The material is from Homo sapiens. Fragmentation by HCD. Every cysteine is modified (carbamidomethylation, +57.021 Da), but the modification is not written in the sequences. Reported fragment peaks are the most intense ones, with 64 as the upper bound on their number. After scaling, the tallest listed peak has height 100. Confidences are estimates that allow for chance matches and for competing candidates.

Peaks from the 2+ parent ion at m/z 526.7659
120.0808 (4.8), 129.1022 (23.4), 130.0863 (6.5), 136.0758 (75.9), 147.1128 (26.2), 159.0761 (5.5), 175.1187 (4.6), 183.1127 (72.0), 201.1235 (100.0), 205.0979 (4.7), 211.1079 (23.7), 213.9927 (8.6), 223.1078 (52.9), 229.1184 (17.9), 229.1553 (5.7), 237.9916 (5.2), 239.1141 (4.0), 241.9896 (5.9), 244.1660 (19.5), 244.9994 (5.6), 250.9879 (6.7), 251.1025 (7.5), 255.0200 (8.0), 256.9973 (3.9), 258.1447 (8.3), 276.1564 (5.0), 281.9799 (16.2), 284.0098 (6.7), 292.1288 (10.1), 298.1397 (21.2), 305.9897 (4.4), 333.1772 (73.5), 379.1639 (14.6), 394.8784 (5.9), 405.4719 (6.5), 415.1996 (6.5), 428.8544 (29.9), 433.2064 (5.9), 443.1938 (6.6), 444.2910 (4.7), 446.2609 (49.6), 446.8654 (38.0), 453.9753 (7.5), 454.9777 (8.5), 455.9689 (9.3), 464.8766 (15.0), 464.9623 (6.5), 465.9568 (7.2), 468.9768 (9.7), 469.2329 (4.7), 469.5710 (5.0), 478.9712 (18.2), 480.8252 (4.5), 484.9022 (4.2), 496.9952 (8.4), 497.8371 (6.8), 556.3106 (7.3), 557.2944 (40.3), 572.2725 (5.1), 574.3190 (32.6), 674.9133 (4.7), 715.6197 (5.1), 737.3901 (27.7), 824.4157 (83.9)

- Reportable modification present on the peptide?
  No modifications to list.

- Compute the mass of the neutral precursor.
  Taking the proton mass 1.00728 off the m/z and then multiplying by 2 gives 1051.517 Da.

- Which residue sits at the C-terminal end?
  Lysine, symbol K.

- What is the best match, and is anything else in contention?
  {"EVSYQIGEK": "very high"}

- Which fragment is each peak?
  y1 147.1128; y2 276.1564; y3 333.1772; y4 446.2609; y5 574.3190; y6 737.3901; y7 824.4157; b2 229.1184; y1-H2O 129.1022; y1-NH3 130.0863; y2-H2O 258.1447; y5-H2O 556.3106; y5-NH3 557.2944; b2-H2O 211.1079; b3-H2O 298.1397; a2 201.1235; SY-CO internal 223.1078; SY internal 251.1025; YQ internal 292.1288; SYQ internal 379.1639; immonium Y 136.0758

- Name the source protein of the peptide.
  Protein Tob1 (TOB1, P50616), residues 98 to 106; the same sequence is also encoded elsewhere (other genes: 1).

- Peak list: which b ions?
  b2.